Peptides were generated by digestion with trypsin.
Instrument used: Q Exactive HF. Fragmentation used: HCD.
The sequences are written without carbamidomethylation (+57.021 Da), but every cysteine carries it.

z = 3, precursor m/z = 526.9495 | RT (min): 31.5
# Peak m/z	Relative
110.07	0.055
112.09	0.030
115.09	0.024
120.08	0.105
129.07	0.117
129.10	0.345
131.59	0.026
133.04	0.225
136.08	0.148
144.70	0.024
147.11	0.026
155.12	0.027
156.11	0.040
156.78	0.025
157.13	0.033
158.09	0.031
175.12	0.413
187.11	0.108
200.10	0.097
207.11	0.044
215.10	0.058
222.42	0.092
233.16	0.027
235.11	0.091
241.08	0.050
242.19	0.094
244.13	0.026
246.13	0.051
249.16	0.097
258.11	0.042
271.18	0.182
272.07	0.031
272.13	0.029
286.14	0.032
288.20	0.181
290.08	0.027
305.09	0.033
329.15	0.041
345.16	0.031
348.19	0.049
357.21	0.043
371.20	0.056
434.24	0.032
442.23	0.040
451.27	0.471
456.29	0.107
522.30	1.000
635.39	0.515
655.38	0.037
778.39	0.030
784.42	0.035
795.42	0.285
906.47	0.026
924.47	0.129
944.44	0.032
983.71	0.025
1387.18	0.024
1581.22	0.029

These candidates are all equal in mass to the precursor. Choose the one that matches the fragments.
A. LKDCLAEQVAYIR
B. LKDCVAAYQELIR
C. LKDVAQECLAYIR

C
Totals of matched b and y ions: 6 for A, 4 for B and 13 for C.

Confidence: 0.98
Assignments: R-NH3 immonium = 112.09, C(cam) immonium = 133.04, Y immonium = 136.08, y1-NH3 = 158.09, y1 = 175.12, internal-DV-CO = 187.11, internal-AQ = 200.10, internal-AY-CO = 207.11, internal-DV = 215.10, internal-AY = 235.11, b2 = 242.19, internal-KD = 244.13, internal-QE = 258.11, y2-NH3 = 271.18, internal-EC-H2O = 272.07, internal-DVA = 286.14, y2 = 288.20, internal-EC = 290.08, internal-AQE = 329.15, internal-CLA = 345.16, internal-LAY = 348.19, b3 = 357.21, y3-NH3 = 434.24, y3 = 451.27, b4 = 456.29, y4 = 522.30, y5 = 635.39, b6 = 655.38, y6-NH3 = 778.39, b7 = 784.42, y6 = 795.42, y7 = 924.47, b8 = 944.44